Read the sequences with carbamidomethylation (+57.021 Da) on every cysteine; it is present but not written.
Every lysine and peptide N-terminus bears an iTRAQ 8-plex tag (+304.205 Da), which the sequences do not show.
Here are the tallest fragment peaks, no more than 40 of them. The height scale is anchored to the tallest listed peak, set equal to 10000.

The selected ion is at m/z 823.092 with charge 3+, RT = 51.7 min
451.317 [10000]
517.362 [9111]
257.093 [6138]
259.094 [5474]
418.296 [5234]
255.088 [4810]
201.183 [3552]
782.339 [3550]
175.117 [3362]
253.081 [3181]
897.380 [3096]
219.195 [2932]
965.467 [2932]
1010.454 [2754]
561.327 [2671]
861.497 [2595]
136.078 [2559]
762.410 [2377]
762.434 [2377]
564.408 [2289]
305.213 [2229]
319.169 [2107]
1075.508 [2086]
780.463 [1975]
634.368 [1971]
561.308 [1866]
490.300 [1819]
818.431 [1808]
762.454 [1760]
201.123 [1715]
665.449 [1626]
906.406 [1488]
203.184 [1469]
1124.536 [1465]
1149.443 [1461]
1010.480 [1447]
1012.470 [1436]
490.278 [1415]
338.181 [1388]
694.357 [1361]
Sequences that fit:
1. GQAPLESSLDSLGDVFLDSGR, probability 90%
PTMs: only the fixed ones | Chemical formula: C99[13C]7H171N28[15N]O38 | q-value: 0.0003 | Measured neutral mass: 2466.254 Da | Order taken from the database: G1-Q2, P4-L12, G13-V15, F16-D18, S19-G20
Labelled peaks: [(175.117, "y1"), (305.213, "tag ion"), (319.169, "y3"), (490.300, "b2"), (561.327, "b3"), (694.357, "y6"), (965.467, "y9")]

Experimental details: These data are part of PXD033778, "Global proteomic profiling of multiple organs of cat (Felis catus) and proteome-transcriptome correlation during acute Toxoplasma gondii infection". The sample was taken from Felis catus. Recorded for this sample: time: 7 days post-infection. Protein digestion was performed with trypsin. The spectra were recorded on TripleTOF 5600.